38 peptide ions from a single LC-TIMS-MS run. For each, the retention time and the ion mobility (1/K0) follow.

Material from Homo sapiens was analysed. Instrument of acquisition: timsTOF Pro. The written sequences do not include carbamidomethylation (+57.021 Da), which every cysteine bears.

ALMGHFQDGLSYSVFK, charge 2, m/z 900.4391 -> 1/K0 1.137, RT 69.1 min
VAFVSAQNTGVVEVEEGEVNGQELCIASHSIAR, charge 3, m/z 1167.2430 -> 1/K0 1.276, RT 76.6 min
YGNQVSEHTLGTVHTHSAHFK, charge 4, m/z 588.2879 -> 1/K0 0.845, RT 28.2 min
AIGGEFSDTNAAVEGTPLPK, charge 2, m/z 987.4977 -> 1/K0 1.168, RT 60.4 min
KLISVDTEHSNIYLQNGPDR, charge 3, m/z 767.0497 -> 1/K0 0.932, RT 47.9 min
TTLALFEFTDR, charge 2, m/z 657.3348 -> 1/K0 0.967, RT 79.3 min
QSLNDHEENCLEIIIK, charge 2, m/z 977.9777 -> 1/K0 1.175, RT 58.2 min
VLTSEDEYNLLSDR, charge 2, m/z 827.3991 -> 1/K0 1.080, RT 60.0 min
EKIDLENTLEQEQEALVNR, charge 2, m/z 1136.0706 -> 1/K0 1.254, RT 72.5 min
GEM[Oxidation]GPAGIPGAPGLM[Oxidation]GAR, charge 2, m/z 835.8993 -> 1/K0 1.060, RT 58.0 min
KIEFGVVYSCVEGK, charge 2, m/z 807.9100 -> 1/K0 1.062, RT 54.7 min
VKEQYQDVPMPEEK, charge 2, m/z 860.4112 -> 1/K0 1.072, RT 36.8 min
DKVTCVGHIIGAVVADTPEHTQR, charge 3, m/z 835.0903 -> 1/K0 1.089, RT 58.1 min
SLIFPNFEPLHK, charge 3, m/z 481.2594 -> 1/K0 0.824, RT 72.2 min
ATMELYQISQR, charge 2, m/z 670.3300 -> 1/K0 0.957, RT 49.9 min
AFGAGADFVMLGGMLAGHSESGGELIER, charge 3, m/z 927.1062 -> 1/K0 1.079, RT 91.5 min
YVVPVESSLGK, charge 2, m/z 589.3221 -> 1/K0 0.910, RT 49.4 min
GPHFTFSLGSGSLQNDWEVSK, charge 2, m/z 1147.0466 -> 1/K0 1.266, RT 74.0 min
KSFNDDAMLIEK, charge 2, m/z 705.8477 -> 1/K0 1.024, RT 42.2 min
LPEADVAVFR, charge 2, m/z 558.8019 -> 1/K0 0.874, RT 57.4 min
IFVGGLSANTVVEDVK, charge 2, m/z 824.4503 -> 1/K0 1.106, RT 70.9 min
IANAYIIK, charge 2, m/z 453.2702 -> 1/K0 0.807, RT 38.8 min
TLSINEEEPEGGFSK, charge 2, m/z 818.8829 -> 1/K0 1.050, RT 48.7 min
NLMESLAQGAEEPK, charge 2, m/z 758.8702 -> 1/K0 1.033, RT 58.8 min
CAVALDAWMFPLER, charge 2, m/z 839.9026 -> 1/K0 1.077, RT 96.0 min
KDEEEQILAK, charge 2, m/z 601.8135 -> 1/K0 0.928, RT 26.1 min
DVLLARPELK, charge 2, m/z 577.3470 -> 1/K0 0.932, RT 46.5 min
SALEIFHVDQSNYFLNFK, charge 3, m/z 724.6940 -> 1/K0 0.970, RT 89.3 min
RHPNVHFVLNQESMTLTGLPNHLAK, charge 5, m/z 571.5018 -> 1/K0 0.909, RT 57.9 min
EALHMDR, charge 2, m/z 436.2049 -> 1/K0 0.807, RT 15.4 min
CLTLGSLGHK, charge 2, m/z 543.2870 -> 1/K0 0.892, RT 36.0 min
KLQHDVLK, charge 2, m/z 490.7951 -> 1/K0 0.856, RT 4.6 min
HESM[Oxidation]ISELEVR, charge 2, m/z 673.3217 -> 1/K0 0.970, RT 33.7 min
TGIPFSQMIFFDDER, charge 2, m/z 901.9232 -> 1/K0 1.127, RT 95.2 min
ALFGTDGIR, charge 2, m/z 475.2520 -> 1/K0 0.831, RT 49.2 min
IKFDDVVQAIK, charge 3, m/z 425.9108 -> 1/K0 0.762, RT 60.7 min
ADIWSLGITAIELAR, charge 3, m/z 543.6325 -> 1/K0 0.860, RT 104.7 min
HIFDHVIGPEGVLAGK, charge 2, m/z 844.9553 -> 1/K0 1.099, RT 60.7 min